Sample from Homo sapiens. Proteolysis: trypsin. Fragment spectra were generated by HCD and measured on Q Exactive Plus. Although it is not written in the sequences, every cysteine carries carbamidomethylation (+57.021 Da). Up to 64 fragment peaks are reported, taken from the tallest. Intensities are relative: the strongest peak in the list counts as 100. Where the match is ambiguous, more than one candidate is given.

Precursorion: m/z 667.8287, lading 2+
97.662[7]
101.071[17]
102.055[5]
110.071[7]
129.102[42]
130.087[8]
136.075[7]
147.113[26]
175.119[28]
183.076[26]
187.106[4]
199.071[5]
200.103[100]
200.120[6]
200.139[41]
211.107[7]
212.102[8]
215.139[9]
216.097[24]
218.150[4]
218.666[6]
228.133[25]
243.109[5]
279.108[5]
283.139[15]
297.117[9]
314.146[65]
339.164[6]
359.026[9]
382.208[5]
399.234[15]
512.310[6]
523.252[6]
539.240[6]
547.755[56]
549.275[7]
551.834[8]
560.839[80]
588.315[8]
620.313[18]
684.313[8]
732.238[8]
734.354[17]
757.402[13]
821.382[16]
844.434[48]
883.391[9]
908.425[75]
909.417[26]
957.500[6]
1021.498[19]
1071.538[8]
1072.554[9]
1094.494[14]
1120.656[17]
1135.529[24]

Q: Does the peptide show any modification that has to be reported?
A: Yes. To be listed: oxidation on M10.

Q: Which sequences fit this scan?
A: AQNISSNANM[+15.9949]LR
How sure: 99%

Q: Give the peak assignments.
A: 175.119 y(1); 549.275 y(4); 620.313 y(5); 734.354 y(6); 821.382 y(7); 908.425 y(8); 1021.498 y(9); 1135.529 y(10); 200.103 b(2); 314.146 b(3); 957.500 y(9)-64; 1071.538 y(10)-64; 183.076 b(2)-17; 297.117 b(3)-17; 883.391 b(9)-17; 101.071 Imm-Q